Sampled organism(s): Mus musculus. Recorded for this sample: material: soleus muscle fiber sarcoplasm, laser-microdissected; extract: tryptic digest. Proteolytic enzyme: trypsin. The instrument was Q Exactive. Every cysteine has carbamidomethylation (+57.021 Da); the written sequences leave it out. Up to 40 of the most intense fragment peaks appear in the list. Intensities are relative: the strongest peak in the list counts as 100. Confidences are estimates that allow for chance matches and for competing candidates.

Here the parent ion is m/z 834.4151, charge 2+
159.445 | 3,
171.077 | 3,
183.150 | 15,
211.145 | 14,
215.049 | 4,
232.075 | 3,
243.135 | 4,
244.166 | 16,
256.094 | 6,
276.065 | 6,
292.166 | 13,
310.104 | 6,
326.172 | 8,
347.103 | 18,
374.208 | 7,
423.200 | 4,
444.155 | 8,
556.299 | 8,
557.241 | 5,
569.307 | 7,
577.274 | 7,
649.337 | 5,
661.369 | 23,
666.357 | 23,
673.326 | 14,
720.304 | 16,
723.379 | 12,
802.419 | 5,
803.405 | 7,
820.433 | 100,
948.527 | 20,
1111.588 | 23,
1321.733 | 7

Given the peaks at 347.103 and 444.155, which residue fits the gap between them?
With a residue mass of 97.053, proline (P) matches the gap of 97.052.

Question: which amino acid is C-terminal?
It is lysine (K).

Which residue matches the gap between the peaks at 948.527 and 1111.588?
Between the peaks lies a gap of 163.061, matching tyrosine (Y), for which the residue mass is 163.063.

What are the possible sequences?
#1 ACDPIYKPGPPNNPK 99%

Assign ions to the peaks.
820.43 [y8+] | 1111.59 [y10+] | 661.37 [y12++] | 666.36 [y6+] | 948.53 [y9+] | 347.10 [b3+] | 244.17 [y2+] | 720.30 [b6+] | 183.15 [int. PI-CO] | 211.15 [int. PI] | 292.17 [int. YK] | 723.38 [y7+] | 556.30 [y10++] | 326.17 [int. DPI] | 444.16 [b4+] | 803.41 [y8-NH3+] | 569.31 [y5+] | 374.21 [int. PIY] | 1321.73 [y12+] | 577.27 [int. PGPPNN] | 276.07 [int. CD] | 557.24 [b5+] | 649.34 [y6-NH3+] | 423.20 [int. PPNN] | 232.08 [b2+]

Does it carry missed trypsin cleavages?
There are none.

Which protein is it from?
Titin (Ttn, A2ASS6), residues 24620 to 24634 (not unique: other genes encoding it, 1).